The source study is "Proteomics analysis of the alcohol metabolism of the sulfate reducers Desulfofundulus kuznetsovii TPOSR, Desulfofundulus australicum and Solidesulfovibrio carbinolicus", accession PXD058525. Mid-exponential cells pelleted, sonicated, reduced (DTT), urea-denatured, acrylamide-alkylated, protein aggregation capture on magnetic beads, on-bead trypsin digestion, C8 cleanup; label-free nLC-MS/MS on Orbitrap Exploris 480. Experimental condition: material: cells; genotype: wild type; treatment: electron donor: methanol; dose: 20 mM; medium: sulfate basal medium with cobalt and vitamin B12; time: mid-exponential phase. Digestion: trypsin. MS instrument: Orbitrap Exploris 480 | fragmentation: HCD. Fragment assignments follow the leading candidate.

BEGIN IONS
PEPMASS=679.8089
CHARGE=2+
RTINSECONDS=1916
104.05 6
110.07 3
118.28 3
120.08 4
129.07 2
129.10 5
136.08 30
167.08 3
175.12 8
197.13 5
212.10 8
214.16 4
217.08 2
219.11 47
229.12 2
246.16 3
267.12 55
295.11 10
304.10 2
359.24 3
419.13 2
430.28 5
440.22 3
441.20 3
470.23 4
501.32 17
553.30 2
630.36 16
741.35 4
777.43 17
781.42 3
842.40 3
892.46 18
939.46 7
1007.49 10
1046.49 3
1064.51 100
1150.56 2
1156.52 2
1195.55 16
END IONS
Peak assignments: Imm-M = 104.05 | Imm-F = 120.08 | Imm-Y = 136.08 | y1 = 175.12 | y2 = 246.16 | a2 = 267.12 | b2 = 295.11 | MGD internal = 304.10 | y3 = 359.24 | MGDD internal = 419.13 | y4 = 430.28 | y5 = 501.32 | y6 = 630.36 | y7 = 777.43 | y8 = 892.46 | y9 = 1007.49 | y10-H2O = 1046.49 | y10 = 1064.51 | y11 = 1195.55
Peptide call: YMGDDFEAALAR
Certainty: very high
PTMs: none; Elemental formula: C59H87N15O20S; Theoretical neutral mass: 1357.5973 Da; Bond coverage: 11 of 11; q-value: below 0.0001; Neutral mass: 1357.603 Da; Order not fixed by the main ion series: none